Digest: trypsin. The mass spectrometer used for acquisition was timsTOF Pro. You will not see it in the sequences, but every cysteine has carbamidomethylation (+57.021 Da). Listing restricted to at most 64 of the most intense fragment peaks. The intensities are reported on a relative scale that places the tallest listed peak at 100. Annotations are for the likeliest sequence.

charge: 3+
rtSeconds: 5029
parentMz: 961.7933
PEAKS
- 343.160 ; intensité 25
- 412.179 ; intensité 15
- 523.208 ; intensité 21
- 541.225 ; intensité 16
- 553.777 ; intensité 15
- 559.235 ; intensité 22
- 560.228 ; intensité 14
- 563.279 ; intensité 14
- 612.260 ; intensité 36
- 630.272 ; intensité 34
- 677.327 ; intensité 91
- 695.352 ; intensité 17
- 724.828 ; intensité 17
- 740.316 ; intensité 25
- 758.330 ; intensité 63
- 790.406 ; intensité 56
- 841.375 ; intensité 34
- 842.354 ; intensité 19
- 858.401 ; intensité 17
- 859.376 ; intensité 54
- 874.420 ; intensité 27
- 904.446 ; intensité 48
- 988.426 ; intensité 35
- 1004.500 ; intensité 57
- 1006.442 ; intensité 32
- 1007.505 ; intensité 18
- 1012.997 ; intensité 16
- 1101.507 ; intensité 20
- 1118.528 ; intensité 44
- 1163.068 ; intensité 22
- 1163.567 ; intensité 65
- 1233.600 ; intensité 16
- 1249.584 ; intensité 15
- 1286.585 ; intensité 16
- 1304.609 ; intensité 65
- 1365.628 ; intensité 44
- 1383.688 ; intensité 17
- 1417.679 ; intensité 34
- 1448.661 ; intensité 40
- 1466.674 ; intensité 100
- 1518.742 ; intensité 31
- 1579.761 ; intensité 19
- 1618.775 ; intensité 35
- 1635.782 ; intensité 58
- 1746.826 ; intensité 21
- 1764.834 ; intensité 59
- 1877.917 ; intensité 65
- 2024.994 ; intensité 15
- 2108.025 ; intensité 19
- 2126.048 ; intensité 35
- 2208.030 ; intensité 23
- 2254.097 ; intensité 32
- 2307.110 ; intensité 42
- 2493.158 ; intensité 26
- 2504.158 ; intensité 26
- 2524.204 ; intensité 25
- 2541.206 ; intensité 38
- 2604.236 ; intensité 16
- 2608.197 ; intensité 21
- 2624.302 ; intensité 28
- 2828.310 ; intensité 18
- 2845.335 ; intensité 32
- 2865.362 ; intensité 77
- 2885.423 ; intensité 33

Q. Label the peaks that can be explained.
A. 563.28 = y5, 677.33 = y6, 790.41 = y7, 904.45 = y8, 553.78 = y10++, 1163.57 = y11, 1365.63 = y13, 1466.67 = y14, 1579.76 = y15, 1764.83 = y17, 1877.92 = y18, 2024.99 = y19, 1013.00 = y19++, 2126.05 = y20, 2254.10 = y21, 1163.07 = y22++, 2541.21 = y24, 343.16 = b3, 559.24 = b5, 630.27 = b6, 758.33 = b7, 859.38 = b8, 1006.44 = b9, 1304.61 = b12, 1417.68 = b13, 1518.74 = b14, 1448.66 = y14-H2O, 724.83 = y14-H2O++, 1618.78 = y16-H2O, 1746.83 = y17-H2O, 2108.03 = y20-H2O, 2307.11 = y22-H2O, 2524.20 = y24-NH3, 412.18 = b4-H2O, 541.23 = b5-H2O, 612.26 = b6-H2O, 740.32 = b7-H2O, 841.38 = b8-H2O, 842.35 = b8-NH3, 988.43 = b9-H2O, 1101.51 = b10-H2O, 1286.59 = b12-H2O

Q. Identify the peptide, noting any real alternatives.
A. ENVSEAQTFIQGITDSGTTNINDAVMK
ID confidence: 99%

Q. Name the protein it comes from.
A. Inter-alpha-trypsin inhibitor heavy chain H3 (LOC106582936, A0A1S3P3C8, Salmo salar), residues 352 to 378.

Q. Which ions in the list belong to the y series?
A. y5, y6, y7, y8, y10, y11, y13, y14, y15, y17, y18, y19, y20, y21, y22 and y24.

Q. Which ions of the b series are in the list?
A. b3, b5, b6, b7, b8, b9, b12, b13 and b14.